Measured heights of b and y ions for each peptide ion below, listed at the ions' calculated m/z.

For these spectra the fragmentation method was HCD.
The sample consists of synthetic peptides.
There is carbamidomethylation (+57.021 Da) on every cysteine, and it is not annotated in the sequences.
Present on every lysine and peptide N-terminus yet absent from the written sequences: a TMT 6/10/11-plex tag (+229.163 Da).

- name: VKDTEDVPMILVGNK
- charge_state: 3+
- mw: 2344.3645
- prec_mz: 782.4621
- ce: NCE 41
mass	norm. int.	Annotation
329.239	3	b1
343.752	1	b2^2
376.276	18	y1
401.265	20	b3^2
451.789	3	b4^2
490.319	7	y2
502.312	4	y7^2
516.310	7	b5^2
547.340	37	y3
573.824	100	b6^2
600.373	1	y9^2
623.358	25	b7^2
646.409	23	y4
671.885	17	b8^2
686.497	1	b2
737.405	8	b9^2
759.493	13	y5
801.523	4	b3
872.577	4	y6
1003.617	3	y7
1031.614	2	b5
1100.670	3	y8
1146.641	22	b6
1245.709	5	b7
1473.802	1	b9

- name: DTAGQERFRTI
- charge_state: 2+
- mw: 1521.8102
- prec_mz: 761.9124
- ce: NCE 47
mass	norm. int.	Annotation
132.102	6	y1
233.150	16	y2
345.197	100	b1
389.251	13	y3
446.245	42	b2
494.256	9	b7^2
517.282	39	b3
536.319	17	y4
539.294	2	y9^2
574.303	40	b4
589.817	7	y10^2
645.841	5	b9^2
692.420	5	y5
702.362	39	b5
831.405	21	b6
987.506	2	b7
1006.543	2	y8
1134.574	6	b8
1178.628	3	y10

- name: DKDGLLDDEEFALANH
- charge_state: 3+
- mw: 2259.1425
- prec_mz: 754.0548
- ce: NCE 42
mass	norm. int.	Annotation
156.077	100	y1
270.120	16	y2
341.157	7	y3
345.197	16	b1
351.731	2	b2^2
409.245	49	b3^2
437.755	14	b4^2
454.241	3	y4
494.297	22	b5^2
525.278	1	y5
550.839	17	b6^2
608.353	42	b7^2
665.866	77	b8^2
702.455	1	b2
730.388	52	b9^2
794.909	53	b10^2
817.482	7	b3
868.443	8	b11^2
874.503	3	b4
903.962	2	b12^2
987.588	4	b5
1100.672	2	b6
1215.698	3	b7
1330.725	3	b8
1459.768	1	b9

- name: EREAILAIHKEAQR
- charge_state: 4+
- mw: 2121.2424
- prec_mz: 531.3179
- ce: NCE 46
mass	norm. int.	Annotation
175.119	100	y1
258.161	29	b2^2
303.178	7	y2
322.682	21	b3^2
333.196	7	y6^3
358.200	24	b4^2
359.213	13	b1
374.215	37	y3
414.742	22	b5^2
421.585	2	b9^3
430.761	13	y5^2
471.285	45	b6^2
499.291	33	y6^2
503.257	32	y4
506.803	79	b7^2
515.314	6	b2
540.671	7	b10^3
555.833	16	y7^2
563.345	34	b8^2
583.686	7	b11^3
588.686	2	y13^3
591.351	26	y8^2
607.365	4	b12^3
631.875	6	b9^2
644.357	6	b3
647.893	18	y9^2
650.051	10	b13^3
715.394	9	b4
739.954	3	y11^2
804.475	2	y12^2
828.478	13	b5
860.515	4	y5
941.562	10	b6
997.574	4	y6
1012.599	21	b7
1125.683	9	b8

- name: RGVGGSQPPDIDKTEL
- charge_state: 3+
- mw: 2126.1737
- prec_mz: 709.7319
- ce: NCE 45
mass	norm. int.	Annotation
132.102	6	y1
193.639	6	b1^2
222.150	8	b2^2
300.195	10	b4^2
328.706	12	b5^2
372.222	39	b6^2
386.271	45	b1
436.251	71	b7^2
443.293	6	b2
484.777	14	b8^2
542.361	8	b3
580.324	4	y8^2
590.817	12	b10^2
599.383	8	b4
628.850	6	y9^2
656.404	24	b5
719.450	78	y4
743.436	100	b6
834.477	47	y5
871.495	67	b7
947.561	29	y6
1062.588	25	y7
1159.641	27	y8
1180.627	12	b10
1256.694	6	y9

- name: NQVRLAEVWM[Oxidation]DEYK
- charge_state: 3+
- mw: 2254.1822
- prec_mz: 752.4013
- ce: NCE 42
mass	norm. int.	Annotation
344.213	19	b1
364.224	27	b4^2
376.276	100	y1
420.766	5	b5^2
456.285	7	b6^2
472.272	39	b2
520.806	80	b7^2
539.339	48	y2
570.340	24	b8^2
571.340	20	b3
663.380	13	b9^2
668.382	33	y3
727.441	5	b4
783.409	23	y4
1040.605	23	b7
1139.673	7	b8

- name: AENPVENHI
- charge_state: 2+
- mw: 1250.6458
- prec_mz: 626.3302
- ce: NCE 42
mass	norm. int.	Annotation
269.161	24	y2
301.207	12	b1
383.204	4	y3
430.250	25	b2
512.246	2	y4
544.293	100	b3
560.783	2	b8^2
641.346	18	b4
708.367	1	y6
740.414	21	b5
869.457	21	b6
983.500	13	b7